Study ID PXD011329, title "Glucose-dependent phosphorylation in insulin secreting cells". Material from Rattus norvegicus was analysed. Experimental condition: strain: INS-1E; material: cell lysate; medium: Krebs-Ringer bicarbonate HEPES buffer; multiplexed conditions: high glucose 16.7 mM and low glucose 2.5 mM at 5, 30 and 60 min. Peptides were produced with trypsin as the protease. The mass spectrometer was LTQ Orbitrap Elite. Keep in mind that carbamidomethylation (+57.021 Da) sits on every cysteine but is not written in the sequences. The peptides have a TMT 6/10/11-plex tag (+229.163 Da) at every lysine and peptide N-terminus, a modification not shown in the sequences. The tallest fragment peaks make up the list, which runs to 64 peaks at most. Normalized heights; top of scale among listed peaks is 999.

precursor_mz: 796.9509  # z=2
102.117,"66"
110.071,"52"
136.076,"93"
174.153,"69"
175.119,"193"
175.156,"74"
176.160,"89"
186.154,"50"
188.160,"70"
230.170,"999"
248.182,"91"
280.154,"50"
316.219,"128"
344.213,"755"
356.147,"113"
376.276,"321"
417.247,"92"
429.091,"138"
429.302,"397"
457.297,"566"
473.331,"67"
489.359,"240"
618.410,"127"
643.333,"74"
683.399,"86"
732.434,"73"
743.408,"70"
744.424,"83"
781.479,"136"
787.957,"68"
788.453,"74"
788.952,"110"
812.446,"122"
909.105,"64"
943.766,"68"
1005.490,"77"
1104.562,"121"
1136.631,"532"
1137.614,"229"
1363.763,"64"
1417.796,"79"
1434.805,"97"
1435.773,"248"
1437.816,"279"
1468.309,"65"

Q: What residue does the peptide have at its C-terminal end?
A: The residue is lysine (K).

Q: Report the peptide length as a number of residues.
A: Residue count: 9.

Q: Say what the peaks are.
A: 136.076 = Y immonium, 230.170 = whole tag, 316.219 = a1, 344.213 = b1, 356.147 = int(PEE), 376.276 = y1, 429.302 = a2, 457.297 = b2, 489.359 = y2, 618.410 = y3, 683.399 = b4, 781.479 = y4, 787.957 = p-H2O^2, 788.453 = p-NH3^2, 788.952 = p-NH3^2 isotope, 812.446 = b5, 1104.562 = b7, 1136.631 = y7

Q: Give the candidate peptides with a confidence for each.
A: {"NLPEEYELK": "near certain, 99%"}